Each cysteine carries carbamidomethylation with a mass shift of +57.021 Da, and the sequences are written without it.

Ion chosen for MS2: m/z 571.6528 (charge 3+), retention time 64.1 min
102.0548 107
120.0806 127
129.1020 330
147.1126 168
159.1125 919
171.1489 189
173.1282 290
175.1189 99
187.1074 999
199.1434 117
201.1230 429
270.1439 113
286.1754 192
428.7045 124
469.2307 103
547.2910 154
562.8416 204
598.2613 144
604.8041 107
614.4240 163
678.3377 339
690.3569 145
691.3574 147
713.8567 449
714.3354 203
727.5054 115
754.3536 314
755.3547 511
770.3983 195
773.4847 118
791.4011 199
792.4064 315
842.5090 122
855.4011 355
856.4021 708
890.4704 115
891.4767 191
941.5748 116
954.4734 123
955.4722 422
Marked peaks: 102.05 (a1); 129.10 (y1-H2O); 147.11 (y1); 201.12 (y2-NH3); 614.42 (y6); 727.51 (y7)
First choice: EAVKDENAEILIVAAK, 0.60
Probably mixed in: SVVTGVEM[+15.9949]FR/2 at m/z 570.79, with 175.12 (y1); 187.11 (b2); 286.18 (b3); 598.26 (y4); 754.35 (y6); 855.40 (y7); 954.47 (y8)

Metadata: The protease used was trypsin. Peptides were fragmented with HCD and the spectra were recorded on Orbitrap Exploris 480.